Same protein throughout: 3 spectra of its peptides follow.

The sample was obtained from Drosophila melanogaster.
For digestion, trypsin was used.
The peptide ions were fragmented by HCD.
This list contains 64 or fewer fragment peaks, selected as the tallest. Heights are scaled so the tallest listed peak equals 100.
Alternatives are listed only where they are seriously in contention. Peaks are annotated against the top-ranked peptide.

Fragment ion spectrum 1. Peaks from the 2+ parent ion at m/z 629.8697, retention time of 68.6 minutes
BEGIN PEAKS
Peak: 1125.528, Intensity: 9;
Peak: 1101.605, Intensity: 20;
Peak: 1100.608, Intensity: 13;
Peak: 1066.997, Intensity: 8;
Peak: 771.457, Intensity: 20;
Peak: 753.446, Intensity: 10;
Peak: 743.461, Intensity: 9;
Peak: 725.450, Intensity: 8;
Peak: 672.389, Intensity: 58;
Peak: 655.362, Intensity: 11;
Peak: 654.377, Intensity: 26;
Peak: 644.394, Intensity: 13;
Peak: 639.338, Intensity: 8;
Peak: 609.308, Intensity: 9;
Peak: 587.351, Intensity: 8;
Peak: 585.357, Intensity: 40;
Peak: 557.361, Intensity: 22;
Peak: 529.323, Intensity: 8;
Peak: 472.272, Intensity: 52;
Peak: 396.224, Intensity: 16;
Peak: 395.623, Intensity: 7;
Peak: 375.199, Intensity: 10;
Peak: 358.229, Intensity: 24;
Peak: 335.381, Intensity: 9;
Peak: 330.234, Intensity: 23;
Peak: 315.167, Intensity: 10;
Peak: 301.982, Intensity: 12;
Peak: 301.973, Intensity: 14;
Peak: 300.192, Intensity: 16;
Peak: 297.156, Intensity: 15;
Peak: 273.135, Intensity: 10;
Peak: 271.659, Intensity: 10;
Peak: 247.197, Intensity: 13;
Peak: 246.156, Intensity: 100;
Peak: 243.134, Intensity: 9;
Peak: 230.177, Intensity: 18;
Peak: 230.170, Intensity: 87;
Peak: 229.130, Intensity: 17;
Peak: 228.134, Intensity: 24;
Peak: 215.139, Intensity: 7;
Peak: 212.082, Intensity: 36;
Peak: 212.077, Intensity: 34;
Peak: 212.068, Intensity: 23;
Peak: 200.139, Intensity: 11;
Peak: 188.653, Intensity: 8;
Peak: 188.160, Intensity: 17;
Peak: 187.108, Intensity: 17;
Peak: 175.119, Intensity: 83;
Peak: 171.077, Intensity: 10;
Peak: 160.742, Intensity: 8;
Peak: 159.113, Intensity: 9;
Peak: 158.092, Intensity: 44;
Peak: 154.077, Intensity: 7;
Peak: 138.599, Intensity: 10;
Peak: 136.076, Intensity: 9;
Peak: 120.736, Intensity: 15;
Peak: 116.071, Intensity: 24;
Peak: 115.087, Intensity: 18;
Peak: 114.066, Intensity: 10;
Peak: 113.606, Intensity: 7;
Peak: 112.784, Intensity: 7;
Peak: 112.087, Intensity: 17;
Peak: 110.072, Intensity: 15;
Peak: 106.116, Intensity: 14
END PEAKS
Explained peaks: {"imm. R-NH3": 112.087, "y1-NH3": 158.092, "internal SV-CO": 159.113, "y1": 175.119, "internal SV": 187.108, "internal NL-CO": 200.139, "internal LE-CO": 215.139, "internal NL": 228.134, "y2-NH3": 229.130, "whole tag": 230.170, "internal LE": 243.134, "y2": 246.156, "internal NLS-H2O": 297.156, "internal LSV": 300.192, "internal NLS": 315.167, "a1": 330.234, "b1": 358.229, "y3": 375.199, "b2": 472.272, "a3": 557.361, "b3": 585.357, "y5": 587.351, "a4": 644.394, "b4-H2O": 654.377, "b4-NH3": 655.362, "b4": 672.389, "a5": 743.461, "b5-H2O": 753.446, "b5": 771.457}
Candidate: [TMT6plex]-QNLSVLEAR
Probability: 0.99

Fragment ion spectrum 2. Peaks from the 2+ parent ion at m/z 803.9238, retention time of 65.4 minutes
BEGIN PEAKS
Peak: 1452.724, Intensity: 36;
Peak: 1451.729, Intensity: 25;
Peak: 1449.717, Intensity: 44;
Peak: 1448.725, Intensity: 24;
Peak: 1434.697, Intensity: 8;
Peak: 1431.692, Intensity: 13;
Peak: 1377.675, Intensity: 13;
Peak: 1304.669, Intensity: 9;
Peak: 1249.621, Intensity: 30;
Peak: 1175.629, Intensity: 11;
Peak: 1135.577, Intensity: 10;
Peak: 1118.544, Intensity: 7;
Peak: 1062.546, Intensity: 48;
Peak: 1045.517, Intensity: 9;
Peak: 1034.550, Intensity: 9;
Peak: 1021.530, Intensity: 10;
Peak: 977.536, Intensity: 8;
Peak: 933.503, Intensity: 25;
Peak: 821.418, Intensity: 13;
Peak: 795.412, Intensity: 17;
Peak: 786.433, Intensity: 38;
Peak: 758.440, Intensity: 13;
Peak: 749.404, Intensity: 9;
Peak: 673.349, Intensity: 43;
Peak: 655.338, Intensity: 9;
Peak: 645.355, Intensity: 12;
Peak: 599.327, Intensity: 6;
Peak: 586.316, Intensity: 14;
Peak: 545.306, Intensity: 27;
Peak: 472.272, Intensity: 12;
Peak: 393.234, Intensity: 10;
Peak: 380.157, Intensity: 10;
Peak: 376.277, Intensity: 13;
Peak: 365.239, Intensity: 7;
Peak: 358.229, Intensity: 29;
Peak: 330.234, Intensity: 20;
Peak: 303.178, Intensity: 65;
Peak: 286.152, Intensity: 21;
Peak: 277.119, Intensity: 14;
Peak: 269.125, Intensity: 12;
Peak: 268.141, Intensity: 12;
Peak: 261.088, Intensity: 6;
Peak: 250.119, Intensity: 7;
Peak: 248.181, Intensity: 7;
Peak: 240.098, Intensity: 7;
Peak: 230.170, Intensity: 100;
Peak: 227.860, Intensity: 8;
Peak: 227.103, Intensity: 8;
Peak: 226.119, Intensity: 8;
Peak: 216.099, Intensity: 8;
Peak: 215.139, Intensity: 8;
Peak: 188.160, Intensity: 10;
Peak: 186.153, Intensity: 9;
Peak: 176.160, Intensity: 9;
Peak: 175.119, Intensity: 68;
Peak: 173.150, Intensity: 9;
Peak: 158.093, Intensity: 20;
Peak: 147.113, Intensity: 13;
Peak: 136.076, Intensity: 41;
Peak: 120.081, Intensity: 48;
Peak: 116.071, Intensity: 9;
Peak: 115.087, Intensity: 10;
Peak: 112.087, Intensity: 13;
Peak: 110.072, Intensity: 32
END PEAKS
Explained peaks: {"imm. R-NH3": 112.087, "imm. F": 120.081, "y1-NH3": 158.093, "y1": 175.119, "whole tag": 230.170, "internal FE": 277.119, "y2-NH3": 286.152, "y2": 303.178, "a1": 330.234, "b1": 358.229, "b2": 472.272, "y4": 545.306, "b3": 586.316, "a4": 645.355, "b4-H2O": 655.338, "b4": 673.349, "a5": 758.440, "b5": 786.433, "p-NH3++": 795.412, "y6": 821.418, "b6": 933.503, "y8": 1021.530, "a7": 1034.550, "b7-NH3": 1045.517, "b7": 1062.546, "y9-NH3": 1118.544, "y9": 1135.577, "b8": 1175.629, "y10": 1249.621, "b9": 1304.669}
Candidate: [TMT6plex]-QNNSIFELEQR
Probability: 0.99

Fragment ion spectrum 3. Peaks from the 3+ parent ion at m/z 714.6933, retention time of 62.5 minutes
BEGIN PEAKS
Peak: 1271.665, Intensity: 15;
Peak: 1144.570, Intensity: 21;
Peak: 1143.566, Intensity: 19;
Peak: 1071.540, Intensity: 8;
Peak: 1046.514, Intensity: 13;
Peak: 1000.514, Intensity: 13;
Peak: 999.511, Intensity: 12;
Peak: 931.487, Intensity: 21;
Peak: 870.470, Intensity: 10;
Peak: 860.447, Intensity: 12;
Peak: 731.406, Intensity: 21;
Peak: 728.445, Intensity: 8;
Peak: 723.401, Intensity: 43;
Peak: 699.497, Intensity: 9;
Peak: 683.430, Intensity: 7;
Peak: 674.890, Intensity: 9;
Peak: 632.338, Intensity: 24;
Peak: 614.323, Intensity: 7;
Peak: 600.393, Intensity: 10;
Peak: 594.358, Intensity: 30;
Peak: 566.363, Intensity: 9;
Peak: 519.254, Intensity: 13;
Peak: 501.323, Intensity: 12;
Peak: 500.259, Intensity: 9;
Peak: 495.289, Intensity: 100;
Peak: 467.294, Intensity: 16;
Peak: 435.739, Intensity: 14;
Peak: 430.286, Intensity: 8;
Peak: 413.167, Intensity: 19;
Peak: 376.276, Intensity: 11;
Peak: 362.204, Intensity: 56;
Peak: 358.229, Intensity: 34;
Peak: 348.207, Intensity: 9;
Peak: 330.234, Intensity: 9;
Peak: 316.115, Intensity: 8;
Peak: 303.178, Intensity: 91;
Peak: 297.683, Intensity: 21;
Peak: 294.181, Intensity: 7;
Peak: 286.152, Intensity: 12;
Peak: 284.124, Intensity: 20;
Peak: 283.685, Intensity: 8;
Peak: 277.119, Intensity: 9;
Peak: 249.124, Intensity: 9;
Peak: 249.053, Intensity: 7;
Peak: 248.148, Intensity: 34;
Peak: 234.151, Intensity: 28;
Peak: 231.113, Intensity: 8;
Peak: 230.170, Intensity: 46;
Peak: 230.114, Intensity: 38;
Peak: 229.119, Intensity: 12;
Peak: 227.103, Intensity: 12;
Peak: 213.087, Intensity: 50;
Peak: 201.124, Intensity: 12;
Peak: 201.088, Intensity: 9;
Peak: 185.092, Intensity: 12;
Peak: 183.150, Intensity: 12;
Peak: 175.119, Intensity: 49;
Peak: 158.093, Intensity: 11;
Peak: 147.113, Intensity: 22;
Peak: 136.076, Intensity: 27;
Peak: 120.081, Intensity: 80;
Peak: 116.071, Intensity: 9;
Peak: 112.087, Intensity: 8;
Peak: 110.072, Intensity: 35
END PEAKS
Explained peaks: {"imm. H": 110.072, "imm. R-NH3": 112.087, "imm. F": 120.081, "y1-NH3": 158.093, "y1": 175.119, "internal PD-CO": 185.092, "internal AE": 201.088, "internal VE-CO": 201.124, "internal PD": 213.087, "internal EP": 227.103, "internal VE": 229.119, "whole tag": 230.170, "b2++": 248.148, "internal EF-CO": 249.124, "internal EF": 277.119, "internal PDA": 284.124, "y2-NH3": 286.152, "b3++": 297.683, "y2": 303.178, "internal DAE": 316.115, "a1": 330.234, "b1": 358.229, "b4++": 362.204, "internal EPDA": 413.167, "b5++": 435.739, "a2": 467.294, "b2": 495.289, "b6++": 500.259, "y4": 519.254, "a3": 566.363, "b3": 594.358, "y5-H2O": 614.323, "y5": 632.338, "b4": 723.401, "y6": 731.406, "y7": 860.447, "b5": 870.470, "y8": 931.487, "b6": 999.511, "b6 isotope": 1000.514, "y9": 1046.514, "p++": 1071.540, "y10": 1143.566, "y10 isotope": 1144.570}
Candidate: [TMT6plex]-QHVEFEPDAEVLTDQR
Probability: 0.99

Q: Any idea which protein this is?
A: Aluminum tubes, isoform G (alt, Q960Y8).

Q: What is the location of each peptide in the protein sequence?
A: QHVEFEPDAEVLTDQR (111-126), QNNSIFELEQR (497-507), QNLSVLEAR (544-552).

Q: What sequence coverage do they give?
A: They account for 36 of the protein's 874 residues (4%).